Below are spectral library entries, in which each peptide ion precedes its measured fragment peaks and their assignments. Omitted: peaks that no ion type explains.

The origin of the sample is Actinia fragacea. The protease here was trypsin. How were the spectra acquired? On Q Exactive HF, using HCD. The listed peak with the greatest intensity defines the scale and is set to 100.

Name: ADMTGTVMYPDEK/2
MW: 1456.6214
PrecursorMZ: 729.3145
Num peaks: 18
104.053 63 imm M
129.102 53 y(1)-H2O
147.112 10 y(1)
159.076 14 a(2)
187.070 15 b(2)
258.143 17 y(2)-H2O
276.154 32 y(2)
318.110 10 b(3)
342.128 11 PDE internal
419.157 7 b(4)
470.221 9 y(4)-H2O
488.232 100 y(4)
651.294 36 y(5)
782.334 31 y(6)
881.403 17 y(7)
982.448 12 y(8)
1039.470 31 y(9)
1140.517 19 y(10)
Estimated probability: 0.99

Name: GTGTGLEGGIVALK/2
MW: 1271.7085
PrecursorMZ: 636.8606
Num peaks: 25
102.055 13 imm E
129.102 40 y(1)-H2O
130.086 25 y(1)-NH3
131.081 33 a(2)
141.065 19 b(2)-H2O
143.117 18 GL-CO internal
147.112 64 y(1)
159.076 47 b(2)
171.113 12 GL internal
198.086 39 b(3)-H2O
216.097 17 b(3)
260.196 22 y(2)
317.144 14 b(4)
331.232 42 y(3)
356.155 16 b(5)-H2O
430.300 24 y(4)
469.238 20 b(6)-H2O
548.820 14 y(12)-H2O++
600.404 14 y(6)
657.426 79 y(7)
768.456 12 y(8)-H2O
786.467 100 y(8)
899.550 22 y(9)
956.571 63 y(10)
1114.650 12 y(12)
Estimated probability: 0.99

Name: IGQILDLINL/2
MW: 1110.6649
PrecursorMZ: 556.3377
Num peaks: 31
101.071 25 imm Q
132.101 40 y(1)
171.112 8 b(2)
186.086 18 GQ internal
199.179 16 IL-CO internal
227.174 19 IL internal
228.133 35 y(2)-H2O
229.117 100 y(2)-NH3
242.148 5 QI internal
246.144 76 y(2)
271.175 8 a(3)
299.170 98 b(3)
341.215 5 y(3)-H2O
342.200 69 y(3)-NH3
359.227 6 y(3)
384.258 15 a(4)
395.227 6 b(4)-NH3
412.253 38 b(4)
455.284 28 y(4)-NH3
470.258 7 QILD internal
497.341 6 a(5)
508.310 4 b(5)-NH3
525.337 15 b(5)
612.368 8 a(6)
622.351 14 b(6)-H2O
623.338 11 b(6)-NH3
640.363 55 b(6)
725.452 10 a(7)
735.434 5 b(7)-H2O
736.420 6 b(7)-NH3
753.445 29 b(7)
Estimated probability: 0.99